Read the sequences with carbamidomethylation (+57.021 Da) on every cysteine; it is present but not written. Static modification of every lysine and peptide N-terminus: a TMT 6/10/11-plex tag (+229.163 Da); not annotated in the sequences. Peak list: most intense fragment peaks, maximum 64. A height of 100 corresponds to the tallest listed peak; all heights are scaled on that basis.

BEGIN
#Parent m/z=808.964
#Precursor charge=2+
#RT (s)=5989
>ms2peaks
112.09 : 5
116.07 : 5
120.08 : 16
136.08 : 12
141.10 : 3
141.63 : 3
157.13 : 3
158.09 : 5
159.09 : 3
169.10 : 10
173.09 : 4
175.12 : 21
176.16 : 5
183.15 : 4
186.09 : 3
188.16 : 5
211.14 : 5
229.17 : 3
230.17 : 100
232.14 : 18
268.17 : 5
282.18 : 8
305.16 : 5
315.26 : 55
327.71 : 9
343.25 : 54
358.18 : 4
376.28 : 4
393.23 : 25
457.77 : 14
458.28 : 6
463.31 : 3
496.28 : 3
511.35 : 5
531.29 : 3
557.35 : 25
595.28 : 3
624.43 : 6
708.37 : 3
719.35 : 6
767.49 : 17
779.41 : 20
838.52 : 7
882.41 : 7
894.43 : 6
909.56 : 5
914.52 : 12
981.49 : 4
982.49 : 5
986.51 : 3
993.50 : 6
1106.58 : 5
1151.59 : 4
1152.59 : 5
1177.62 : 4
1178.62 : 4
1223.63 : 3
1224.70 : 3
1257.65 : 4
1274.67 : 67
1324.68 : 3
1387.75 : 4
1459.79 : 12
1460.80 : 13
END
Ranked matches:
- IPALVDAISDAFR - near certain
Formula: C71[13C]4H122N17[15N]O21
Cleavages seen: 10 of 12
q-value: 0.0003
Measured neutral mass: 1615.913 Da
Stretches of unproven order: S9-D10, A11-F12
Fragment matches: 175.12 [y1 +R] | 393.23 [y3 +AF] | 595.28 [y5 +SD] | 708.37 [y6 +I] | 779.41 [y7 +A] | 894.43 [y8 +D] | 993.50 [y9 +V] | 1106.58 [y10 +L] | 1177.62 [y11 +A] | 1274.67 [y12 +P] | 343.25 [b1 +I] | 511.35 [b3 +PA] | 624.43 [b4 +L] | 838.52 [b6 +VD] | 909.56 [b7 +A] | 1224.70 [b10 +ISD] | 158.09 [y1-NH3] | 305.16 [y2-NH3] | 1257.65 [y12-NH3] | 315.26 [a1] | 141.10 [int. PA-CO] | 169.10 [int. PA] | 282.18 [int. PAL] | 496.28 [int. PALVD] | 112.09 [imm. R-NH3] | 120.08 [imm. F] | 230.17 [tag ion] | 1178.62 [y11 13C]

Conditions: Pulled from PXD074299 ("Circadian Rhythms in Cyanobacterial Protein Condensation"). In terms of species, the sample is from Synechococcus elongatus PCC 7942 = FACHB-805. Conditions of this sample: strain: PCC 7942; time: dawn; extract: insoluble pellet fraction. The proteins had been digested by trypsin. The measurements used Orbitrap Fusion Lumos as the mass spectrometer and HCD for fragmentation.